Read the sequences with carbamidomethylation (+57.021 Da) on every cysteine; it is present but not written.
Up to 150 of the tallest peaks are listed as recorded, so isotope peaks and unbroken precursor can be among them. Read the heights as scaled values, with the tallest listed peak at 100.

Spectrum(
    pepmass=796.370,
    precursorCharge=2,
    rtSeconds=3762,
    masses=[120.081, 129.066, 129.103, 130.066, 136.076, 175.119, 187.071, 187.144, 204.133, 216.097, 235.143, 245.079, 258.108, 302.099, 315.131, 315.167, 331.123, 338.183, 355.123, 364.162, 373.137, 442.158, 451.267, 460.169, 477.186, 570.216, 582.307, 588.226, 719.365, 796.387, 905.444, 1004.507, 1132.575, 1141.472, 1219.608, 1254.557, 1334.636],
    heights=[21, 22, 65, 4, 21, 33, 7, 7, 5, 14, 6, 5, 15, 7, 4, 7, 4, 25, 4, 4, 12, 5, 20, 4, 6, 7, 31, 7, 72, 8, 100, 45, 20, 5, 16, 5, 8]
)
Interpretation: AGEDSQVWHMLYR - 99%
Chemical formula: C70H102N20O21S
Backbone bonds with an ion: 11 of 12
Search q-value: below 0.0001
Observed mass: 1590.725 Da
Residues the ladder does not order: A1-G2
Ion assignments: y1 at 175.119 | y2 at 338.183 | y3 at 451.267 | y4 at 582.307 | y5 at 719.365 | y6 at 905.444 | y7 at 1004.507 | y8 at 1132.575 | y9 at 1219.608 | y10 at 1334.636 | b2 at 129.066 | b3 at 258.108 | b4 at 373.137 | b5 at 460.169 | b6 at 588.226 | b10 at 1141.472 | b11 at 1254.557 | b4-H2O at 355.123 | b5-H2O at 442.158 | b6-H2O at 570.216 | int(GE) at 187.071 | int(SQ) at 216.097 | int(ED) at 245.079 | int(GED) at 302.099 | int(SQV) at 315.167 | int(DSQ) at 331.123 | immonium Y at 136.076

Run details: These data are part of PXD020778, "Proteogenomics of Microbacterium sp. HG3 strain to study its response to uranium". This one is from Microbacterium sp. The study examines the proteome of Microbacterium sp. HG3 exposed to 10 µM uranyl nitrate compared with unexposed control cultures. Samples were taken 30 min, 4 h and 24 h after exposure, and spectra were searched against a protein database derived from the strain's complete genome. The sample: strain: HG3. Digestion protease: trypsin. The spectra were recorded on Q Exactive HF.